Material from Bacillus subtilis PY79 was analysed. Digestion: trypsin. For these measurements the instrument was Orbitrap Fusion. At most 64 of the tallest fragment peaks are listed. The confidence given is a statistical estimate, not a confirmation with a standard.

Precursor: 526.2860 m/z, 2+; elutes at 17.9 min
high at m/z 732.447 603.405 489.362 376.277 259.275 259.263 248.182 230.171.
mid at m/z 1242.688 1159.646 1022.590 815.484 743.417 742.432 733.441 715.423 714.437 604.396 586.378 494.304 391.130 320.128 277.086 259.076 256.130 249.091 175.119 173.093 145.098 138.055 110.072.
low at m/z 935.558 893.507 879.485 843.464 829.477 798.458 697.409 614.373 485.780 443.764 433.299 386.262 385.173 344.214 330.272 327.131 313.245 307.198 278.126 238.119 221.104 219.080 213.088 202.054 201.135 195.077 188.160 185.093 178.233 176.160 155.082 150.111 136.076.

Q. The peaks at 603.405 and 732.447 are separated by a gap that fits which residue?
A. A gap of 129.042 fits glutamate (E), residue mass 129.043.

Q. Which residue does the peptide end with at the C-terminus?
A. It is lysine (K).

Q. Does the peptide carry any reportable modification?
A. Affirmative: oxidation on M3 and a TMT 6/10/11-plex tag on K7.

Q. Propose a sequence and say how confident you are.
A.
* TAM(+15.99)ENLK(+229.16) (99%)

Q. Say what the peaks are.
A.
| m/z | ion |
|---|---|
| 145.098 | a2 |
| 155.082 | b2-H2O |
| 173.093 | b2 |
| 230.171 | whole tag |
| 256.130 | b3-CH4SO |
| 320.128 | b3 |
| 376.277 | y1 |
| 385.173 | b4-CH4SO |
| 391.130 | internal M(+15.99)EN |
| 489.362 | y2 |
| 586.378 | y3-NH3 |
| 603.405 | y3 |
| 714.437 | y4-H2O |
| 715.423 | y4-NH3 |
| 732.447 | y4 |
| 815.484 | y5-CH4SO |
| 879.485 | y5 |

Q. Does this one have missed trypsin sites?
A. No site was missed.

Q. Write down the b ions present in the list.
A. b2 and b3.